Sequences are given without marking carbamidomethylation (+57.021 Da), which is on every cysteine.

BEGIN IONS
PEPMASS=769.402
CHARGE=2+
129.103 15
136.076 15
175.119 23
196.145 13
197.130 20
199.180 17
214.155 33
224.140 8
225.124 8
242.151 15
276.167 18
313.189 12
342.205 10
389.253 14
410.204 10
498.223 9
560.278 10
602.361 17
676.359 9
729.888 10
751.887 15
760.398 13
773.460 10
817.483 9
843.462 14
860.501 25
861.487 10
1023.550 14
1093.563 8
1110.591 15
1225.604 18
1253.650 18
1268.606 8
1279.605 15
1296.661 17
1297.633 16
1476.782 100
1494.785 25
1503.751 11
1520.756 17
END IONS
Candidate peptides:
  QLADSYSK(+43.01)NVITR (0.90)
Modifications: carbamylation on K8
Calculated mass: 1536.7896 Da
Explained intensity: 50%
Backbone bonds with an ion: 10 of 12
Annotated peaks: y_1 (175.119); y_2 (276.167); y_3 (389.253); y_5 (602.361); y_6 (773.460); y_7 (860.501); y_8 (1023.550); y_9 (1110.591); y_10 (1225.604); y_11 (1296.661); b_2 (242.151); b_3 (313.189); y_7-NH3 (843.462); y_9-NH3 (1093.563); y_11-NH3 (1279.605); b_2-H2O (224.140); b_2-NH3 (225.124); b_4-H2O (410.204); b_5-NH3 (498.223); a_2 (214.155); prec-H2O++ (760.398); Imm-Y (136.076)

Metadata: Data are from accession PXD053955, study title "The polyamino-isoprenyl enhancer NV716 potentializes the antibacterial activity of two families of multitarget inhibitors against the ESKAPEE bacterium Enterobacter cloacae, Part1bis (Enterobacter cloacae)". The sample was obtained from Enterobacter cloacae. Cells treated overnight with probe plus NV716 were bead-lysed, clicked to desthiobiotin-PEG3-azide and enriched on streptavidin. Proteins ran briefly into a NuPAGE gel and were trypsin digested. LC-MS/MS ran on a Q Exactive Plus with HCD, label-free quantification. Experimental condition: strain: ATCC 23355; material: cell lysate; extract: streptavidin enrichment of click-labelled proteins. Digestion: trypsin. Acquired on Q Exactive Plus. Peaks come from MaxQuant's processed lists, in which most multiply charged fragments are given as 1+.